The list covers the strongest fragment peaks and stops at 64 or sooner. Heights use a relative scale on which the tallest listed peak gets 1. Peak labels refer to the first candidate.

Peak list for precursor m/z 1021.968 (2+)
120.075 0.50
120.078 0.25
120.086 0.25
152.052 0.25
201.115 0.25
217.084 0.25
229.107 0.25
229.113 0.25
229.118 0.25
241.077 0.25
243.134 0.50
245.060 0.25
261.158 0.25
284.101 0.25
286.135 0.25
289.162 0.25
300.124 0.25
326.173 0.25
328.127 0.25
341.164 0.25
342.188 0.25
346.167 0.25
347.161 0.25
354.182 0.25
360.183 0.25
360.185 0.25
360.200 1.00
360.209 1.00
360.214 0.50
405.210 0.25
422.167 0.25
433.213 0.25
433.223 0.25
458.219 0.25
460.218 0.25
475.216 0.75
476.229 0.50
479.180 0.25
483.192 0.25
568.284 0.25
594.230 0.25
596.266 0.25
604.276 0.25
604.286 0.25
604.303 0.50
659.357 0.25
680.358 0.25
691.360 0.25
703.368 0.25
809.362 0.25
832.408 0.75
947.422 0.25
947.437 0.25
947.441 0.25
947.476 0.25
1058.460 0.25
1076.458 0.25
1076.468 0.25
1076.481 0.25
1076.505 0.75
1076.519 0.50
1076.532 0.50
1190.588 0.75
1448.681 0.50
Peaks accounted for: [(289.162, "y3"), (360.200, "y4"), (604.276, "y6"), (947.422, "y9"), (1076.458, "y10"), (229.118, "b2"), (433.213, "b4"), (596.266, "b5"), (342.188, "y4-H2O"), (1058.460, "y10-H2O"), (568.284, "a5"), (120.078, "Imm-F")]
Putative peptide: DLFGYEELEDEVEDAGGR (confidence 90%)
Mods: none
Chemical formula: C87H127N21O36
Theoretical neutral mass: 2041.8753 Da
Cleavages seen: 8 of 17
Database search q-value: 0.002
Taxon: Chlamydomonas reinhardtii
Measured neutral mass: 2041.921 Da
Order taken from the database: D1-L2, F3-G4, E6-L8, D10-V12, E13-D14, G16-R18

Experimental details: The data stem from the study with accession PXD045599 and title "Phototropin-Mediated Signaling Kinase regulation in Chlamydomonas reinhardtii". The material is from Chlamydomonas reinhardtii. Digested with trypsin. Acquisition was done on TripleTOF 5600.